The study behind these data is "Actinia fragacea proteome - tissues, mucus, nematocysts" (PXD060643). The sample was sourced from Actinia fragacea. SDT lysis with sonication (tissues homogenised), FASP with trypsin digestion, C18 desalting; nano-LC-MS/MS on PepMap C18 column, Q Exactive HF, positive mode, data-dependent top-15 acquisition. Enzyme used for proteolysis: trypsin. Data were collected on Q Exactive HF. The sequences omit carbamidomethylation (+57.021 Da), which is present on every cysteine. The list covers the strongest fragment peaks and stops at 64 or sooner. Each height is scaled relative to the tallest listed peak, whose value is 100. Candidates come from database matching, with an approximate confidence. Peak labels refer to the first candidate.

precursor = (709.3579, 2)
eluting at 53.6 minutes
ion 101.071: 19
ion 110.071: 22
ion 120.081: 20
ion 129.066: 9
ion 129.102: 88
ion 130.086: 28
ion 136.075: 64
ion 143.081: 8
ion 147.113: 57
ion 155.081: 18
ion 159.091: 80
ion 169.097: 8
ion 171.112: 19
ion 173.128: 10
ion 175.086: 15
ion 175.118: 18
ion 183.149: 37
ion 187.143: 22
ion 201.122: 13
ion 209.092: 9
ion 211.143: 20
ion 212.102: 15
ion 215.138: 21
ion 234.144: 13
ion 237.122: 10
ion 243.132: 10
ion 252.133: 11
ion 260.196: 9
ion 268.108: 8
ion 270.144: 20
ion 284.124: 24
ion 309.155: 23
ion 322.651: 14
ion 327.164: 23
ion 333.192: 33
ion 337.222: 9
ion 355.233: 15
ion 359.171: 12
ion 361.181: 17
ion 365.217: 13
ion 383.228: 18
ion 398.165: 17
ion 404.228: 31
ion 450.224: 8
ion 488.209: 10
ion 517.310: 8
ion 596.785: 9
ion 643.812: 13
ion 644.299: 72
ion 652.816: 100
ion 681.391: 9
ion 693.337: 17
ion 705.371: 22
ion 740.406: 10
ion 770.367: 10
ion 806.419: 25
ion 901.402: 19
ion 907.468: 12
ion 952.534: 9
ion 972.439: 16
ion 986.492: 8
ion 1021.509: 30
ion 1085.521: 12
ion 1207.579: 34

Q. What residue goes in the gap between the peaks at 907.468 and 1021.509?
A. Observed difference: 114.041. Matching residue: asparagine (N). Residue mass: 114.043.

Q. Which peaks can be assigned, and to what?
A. 147.113: y1, 333.192: y2, 404.228: y3, 517.310: y4, 705.371: y6, 806.419: y7, 907.468: y8, 1021.509: y9, 1207.579: y11, 652.816: y12²⁺, 211.143: b2, 770.367: b8, 901.402: b9, 1085.521: b11, 129.102: y1-H2O, 130.086: y1-NH3, 643.812: y12-H2O²⁺, 644.299: y12-NH3²⁺, 183.149: a2, 155.081: internal PG, 284.124: internal PGE, 398.165: internal PGEN, 159.091: Imm-W

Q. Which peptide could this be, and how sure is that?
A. LPGENTTGMIAWK
Chance of being right: 99%
Other candidates: nothing close

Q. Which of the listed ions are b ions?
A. b2, b8, b9 and b11.